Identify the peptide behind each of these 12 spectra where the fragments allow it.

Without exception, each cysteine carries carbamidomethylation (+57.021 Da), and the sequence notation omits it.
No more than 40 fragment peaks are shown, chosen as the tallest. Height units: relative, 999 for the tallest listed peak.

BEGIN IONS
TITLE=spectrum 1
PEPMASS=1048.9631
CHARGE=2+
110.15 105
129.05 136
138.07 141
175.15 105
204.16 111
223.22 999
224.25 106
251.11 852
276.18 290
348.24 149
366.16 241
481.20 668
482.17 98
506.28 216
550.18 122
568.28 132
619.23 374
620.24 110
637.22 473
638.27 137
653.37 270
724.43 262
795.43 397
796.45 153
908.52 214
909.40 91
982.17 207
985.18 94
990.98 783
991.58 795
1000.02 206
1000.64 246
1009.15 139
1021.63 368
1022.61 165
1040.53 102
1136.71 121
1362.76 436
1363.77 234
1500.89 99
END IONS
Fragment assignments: y1 +R 175.15, y2 +T 276.18, y4 +TE 506.28, y5 +F 653.37, y6 +A 724.43, y7 +A 795.43, y8 +I 908.52, y9 +L 1021.63, y10 +D 1136.71, y12 +PE 1362.76, b2 +HI 251.11, b3 +D 366.16, b4 +D 481.20, b5 +S 568.28, b3-H2O 348.24, b5-H2O 550.18, b6-H3PO4 637.22, a2 223.22, prec-H3PO4²⁺ 1000.02, b4 iso1 482.17, b6-H3PO4 iso1 638.27, y7 iso1 796.45, y8 iso1 909.40, y9 iso1 1022.61, y12 iso1 1363.77
Putative peptide: HIDDSS[Phospho]PEDLIAAFTETR
Estimated probability: 98%

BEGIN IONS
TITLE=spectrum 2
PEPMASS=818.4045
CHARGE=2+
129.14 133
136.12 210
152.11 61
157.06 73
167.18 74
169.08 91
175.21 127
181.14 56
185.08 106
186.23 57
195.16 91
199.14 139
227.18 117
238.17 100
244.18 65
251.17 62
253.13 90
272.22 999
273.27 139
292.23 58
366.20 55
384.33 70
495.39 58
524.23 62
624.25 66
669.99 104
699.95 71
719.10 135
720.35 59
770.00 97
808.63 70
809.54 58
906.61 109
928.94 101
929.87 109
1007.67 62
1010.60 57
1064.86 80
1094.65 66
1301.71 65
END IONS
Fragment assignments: y2 +PK 244.18, y8 906.61, y9 +T 1007.67, y10 +S 1094.65, y14²⁺ 719.10, b2 +GA 129.14, y2-NH3 227.18, y8-H3PO4 808.63, y9-H2O²⁺ 495.39, y14-H3PO4²⁺ 669.99, b5-H2O 366.20, b7-H2O 524.23
Putative peptide: GAAPSASSTPTIIAS[Phospho]PK
Estimated probability: 95%

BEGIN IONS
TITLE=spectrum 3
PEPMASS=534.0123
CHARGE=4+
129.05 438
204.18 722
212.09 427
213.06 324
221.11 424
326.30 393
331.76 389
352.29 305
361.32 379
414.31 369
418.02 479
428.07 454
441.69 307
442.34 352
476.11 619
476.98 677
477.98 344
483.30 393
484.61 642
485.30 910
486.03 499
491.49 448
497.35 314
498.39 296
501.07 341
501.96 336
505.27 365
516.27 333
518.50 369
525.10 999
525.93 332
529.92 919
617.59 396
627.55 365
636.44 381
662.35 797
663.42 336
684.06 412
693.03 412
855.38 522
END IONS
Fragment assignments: y2 +GK 204.18, y4 +VD 418.02, y6 +PF 662.35, y11²⁺ 636.44, y12²⁺ +I 693.03, b3 +ERK 414.31, b10²⁺ 617.59, b4-H3PO4 483.30, b6-H3PO4²⁺ 326.30, prec-H2O⁴⁺ 529.92, y6 iso1 663.42
Putative peptide: ERKS[Phospho]PAISFHHTPFVDGK
Estimated probability: 75%
Close rivals: ERKSPAISFHHT[Phospho]PFVDGK [15%]

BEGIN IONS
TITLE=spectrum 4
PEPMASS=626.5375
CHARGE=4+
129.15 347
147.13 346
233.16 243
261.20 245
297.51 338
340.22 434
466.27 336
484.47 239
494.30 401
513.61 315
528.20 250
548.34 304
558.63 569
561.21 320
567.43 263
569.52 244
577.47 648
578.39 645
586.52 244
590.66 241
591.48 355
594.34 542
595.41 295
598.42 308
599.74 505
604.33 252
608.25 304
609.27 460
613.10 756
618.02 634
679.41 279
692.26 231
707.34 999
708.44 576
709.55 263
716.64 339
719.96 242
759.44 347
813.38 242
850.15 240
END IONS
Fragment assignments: no ion series assigned
Putative peptide: no confident match

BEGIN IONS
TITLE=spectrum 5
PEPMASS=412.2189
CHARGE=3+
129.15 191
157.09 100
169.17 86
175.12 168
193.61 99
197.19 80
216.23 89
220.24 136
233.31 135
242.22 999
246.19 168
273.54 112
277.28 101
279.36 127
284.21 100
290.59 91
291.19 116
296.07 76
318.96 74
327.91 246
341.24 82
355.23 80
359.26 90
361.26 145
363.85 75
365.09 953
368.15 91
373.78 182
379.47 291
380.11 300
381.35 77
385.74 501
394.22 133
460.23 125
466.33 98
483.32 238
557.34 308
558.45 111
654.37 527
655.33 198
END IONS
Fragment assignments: no ion series assigned
Putative peptide: no peptide assigned

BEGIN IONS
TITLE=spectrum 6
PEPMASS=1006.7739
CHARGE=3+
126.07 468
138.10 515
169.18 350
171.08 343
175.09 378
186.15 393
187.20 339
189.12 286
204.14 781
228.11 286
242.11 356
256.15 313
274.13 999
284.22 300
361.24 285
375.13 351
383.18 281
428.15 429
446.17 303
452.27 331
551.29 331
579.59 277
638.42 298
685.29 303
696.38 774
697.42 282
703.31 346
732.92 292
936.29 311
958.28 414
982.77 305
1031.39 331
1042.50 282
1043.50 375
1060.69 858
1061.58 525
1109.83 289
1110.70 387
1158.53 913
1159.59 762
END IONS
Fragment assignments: y1 +R 175.09, y2 +W 361.24, y5 +PHT 696.38, y9 1158.53, y9²⁺ 579.59, y16²⁺ 982.77, y17²⁺ +P 1031.39, b2 +TS 189.12, b4 +AD 375.13, b5 +A 446.17, b7 +QE 703.31, y6-H3PO4²⁺ 383.18, b2-H2O 171.08, b3-H2O 242.11, b5-H2O 428.15, b7-H2O 685.29, y20-H3PO4²⁺ or y19²⁺ 1109.83, y5 iso1 697.42, y9 iso1 1159.59
Putative peptide: TSADAQEPASPVVSPQQS[Phospho]PPTS[Phospho]PHTWR
Estimated probability: 45%
Close rivals: TSADAQEPASPVVS[Phospho]PQQSPPTS[Phospho]PHTWR [40%]; TSADAQEPAS[Phospho]PVVSPQQSPPTS[Phospho]PHTWR [5%]

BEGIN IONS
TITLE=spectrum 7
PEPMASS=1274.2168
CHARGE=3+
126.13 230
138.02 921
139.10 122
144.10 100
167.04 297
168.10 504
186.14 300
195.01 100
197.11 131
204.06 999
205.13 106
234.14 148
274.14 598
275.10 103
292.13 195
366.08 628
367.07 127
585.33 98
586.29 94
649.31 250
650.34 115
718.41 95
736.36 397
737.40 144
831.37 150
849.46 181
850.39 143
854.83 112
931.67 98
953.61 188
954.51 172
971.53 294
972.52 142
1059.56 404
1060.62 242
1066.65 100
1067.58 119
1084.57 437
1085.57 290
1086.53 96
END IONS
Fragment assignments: no ion series assigned
Putative peptide: no peptide assigned

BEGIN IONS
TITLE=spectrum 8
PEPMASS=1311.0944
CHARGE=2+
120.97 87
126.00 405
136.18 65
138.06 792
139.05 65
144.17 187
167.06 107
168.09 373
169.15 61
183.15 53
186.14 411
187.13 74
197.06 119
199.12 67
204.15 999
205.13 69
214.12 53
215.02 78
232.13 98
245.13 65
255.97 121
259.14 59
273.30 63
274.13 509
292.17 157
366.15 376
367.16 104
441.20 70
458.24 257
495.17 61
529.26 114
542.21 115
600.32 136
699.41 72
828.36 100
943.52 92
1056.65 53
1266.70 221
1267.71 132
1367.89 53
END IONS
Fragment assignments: no ion series assigned
Putative peptide: unidentified

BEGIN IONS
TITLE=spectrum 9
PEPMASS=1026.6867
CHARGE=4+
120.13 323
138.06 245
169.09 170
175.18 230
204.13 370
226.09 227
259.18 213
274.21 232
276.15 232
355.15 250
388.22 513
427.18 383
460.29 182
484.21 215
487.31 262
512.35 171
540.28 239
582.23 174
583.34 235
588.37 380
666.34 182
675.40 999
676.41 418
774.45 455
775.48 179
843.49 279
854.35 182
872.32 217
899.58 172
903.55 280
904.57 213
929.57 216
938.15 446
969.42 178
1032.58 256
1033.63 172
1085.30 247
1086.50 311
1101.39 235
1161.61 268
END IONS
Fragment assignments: no ion series assigned
Putative peptide: no reliable match

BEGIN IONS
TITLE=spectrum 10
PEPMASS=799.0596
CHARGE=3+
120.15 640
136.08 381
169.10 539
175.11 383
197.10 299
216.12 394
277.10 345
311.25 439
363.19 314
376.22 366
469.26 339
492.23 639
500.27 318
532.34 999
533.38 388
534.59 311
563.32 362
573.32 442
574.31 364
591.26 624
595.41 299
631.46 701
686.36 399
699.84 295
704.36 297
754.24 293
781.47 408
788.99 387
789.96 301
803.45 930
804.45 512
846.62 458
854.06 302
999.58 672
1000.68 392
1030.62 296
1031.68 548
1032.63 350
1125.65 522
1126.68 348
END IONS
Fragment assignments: y1 +R 175.11, y4 +PFI 532.34, y5 +V 631.46, y7 +GD 803.45, y9 +PV 999.58, y9²⁺ 500.27, y16²⁺ 846.62, b2 +NT 216.12, b3 +F 363.19, b4 +E 492.23, b5 +V 591.26, b6 +I 704.36, y14-H3PO4²⁺ 699.84, b5-H2O 573.32, b6-H2O 686.36, y11-H3PO4²⁺ or a5 563.32, imm(F) 120.15, y4 iso1 533.38, y7 iso1 804.45, y9 iso1 1000.68
Putative peptide: NTFEVIPVNSAGS[Phospho]PVGDVPFIR
Estimated probability: 95%

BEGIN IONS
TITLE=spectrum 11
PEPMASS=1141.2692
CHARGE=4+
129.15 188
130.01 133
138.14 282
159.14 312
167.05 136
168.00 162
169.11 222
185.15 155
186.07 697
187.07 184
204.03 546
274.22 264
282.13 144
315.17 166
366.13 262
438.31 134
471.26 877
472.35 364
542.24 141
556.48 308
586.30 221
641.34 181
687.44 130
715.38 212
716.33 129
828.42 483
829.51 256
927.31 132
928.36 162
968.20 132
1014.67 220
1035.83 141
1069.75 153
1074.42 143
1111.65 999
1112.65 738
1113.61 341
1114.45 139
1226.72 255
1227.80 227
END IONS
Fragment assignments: no ion series assigned
Putative peptide: unknown

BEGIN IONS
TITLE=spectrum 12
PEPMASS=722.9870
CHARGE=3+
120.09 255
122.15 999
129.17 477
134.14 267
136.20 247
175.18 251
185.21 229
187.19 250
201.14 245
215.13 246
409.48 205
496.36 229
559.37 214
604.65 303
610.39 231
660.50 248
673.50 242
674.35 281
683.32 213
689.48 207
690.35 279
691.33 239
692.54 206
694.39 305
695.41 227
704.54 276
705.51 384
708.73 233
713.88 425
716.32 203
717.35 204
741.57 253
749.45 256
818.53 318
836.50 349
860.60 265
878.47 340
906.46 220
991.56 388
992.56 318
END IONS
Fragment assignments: no ion series assigned
Putative peptide: unidentified

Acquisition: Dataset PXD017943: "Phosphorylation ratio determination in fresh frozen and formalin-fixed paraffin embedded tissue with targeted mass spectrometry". The sample under study is from Homo sapiens. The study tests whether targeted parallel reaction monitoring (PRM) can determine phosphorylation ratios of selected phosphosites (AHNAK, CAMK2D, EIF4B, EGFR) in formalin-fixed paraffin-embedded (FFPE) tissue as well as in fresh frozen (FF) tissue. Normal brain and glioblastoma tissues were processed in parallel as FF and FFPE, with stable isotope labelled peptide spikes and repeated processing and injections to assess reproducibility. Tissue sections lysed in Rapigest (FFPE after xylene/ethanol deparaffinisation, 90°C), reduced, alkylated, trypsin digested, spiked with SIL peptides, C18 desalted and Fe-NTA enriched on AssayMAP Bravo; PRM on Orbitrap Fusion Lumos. Instrument used: Orbitrap Fusion Lumos. Low-resolution MS/MS; allow 0.5 m/z on fragment masses.